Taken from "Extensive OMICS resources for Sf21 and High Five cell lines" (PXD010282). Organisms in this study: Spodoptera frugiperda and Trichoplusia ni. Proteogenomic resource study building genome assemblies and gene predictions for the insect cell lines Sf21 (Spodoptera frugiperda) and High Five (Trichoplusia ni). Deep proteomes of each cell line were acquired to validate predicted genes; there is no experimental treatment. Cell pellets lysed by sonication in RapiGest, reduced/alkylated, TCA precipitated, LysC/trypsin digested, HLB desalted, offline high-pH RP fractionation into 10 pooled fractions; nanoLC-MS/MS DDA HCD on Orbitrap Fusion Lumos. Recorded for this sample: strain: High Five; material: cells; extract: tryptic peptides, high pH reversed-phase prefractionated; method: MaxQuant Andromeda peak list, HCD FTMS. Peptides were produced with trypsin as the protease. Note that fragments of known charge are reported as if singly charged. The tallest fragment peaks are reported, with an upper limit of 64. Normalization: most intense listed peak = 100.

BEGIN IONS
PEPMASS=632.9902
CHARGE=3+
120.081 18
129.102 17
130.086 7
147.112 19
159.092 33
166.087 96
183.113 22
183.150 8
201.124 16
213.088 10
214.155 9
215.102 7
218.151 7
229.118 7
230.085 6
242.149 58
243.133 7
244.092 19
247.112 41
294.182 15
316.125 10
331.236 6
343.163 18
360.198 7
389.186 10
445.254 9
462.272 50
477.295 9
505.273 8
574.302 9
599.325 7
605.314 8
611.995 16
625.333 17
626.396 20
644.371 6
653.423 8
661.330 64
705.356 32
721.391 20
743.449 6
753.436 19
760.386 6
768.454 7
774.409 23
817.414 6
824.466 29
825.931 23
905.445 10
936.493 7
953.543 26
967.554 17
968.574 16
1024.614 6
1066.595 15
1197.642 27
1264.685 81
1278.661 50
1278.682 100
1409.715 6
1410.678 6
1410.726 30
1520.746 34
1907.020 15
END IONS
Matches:
  VM[+15.9949]LQMPDLEAKYPAFK [99%]
Formula: C87H137N19O24S2
Precursor error: -2.0 ppm
Intensity explained: 38%
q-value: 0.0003
Protein match: glutathione transferase (LOC113497263, A0A7E5VWQ0)
Taxon: Trichoplusia ni
Residues the ladder does not order: V1-M2, P6-D7, L8-E9
Peak annotations: 120.08 = imm(F), 129.10 = y1-H2O, 130.09 = y1-NH3, 147.11 = y1, 183.11 = y3^2+, 247.11 = b2, 294.18 = y2, 360.20 = b3, 389.19 = int(M[+15.9949]LQ), 462.27 = y4, 625.33 = y5, 705.36 = y12^2+, 753.44 = y6, 760.39 = y13-H2O^2+, 817.41 = y14-NH3^2+, 824.47 = y7, 825.93 = y14^2+, 936.49 = y8-NH3, 1066.60 = y9, 1278.68 = y11, 1409.72 = y12, 1520.75 = y13-NH3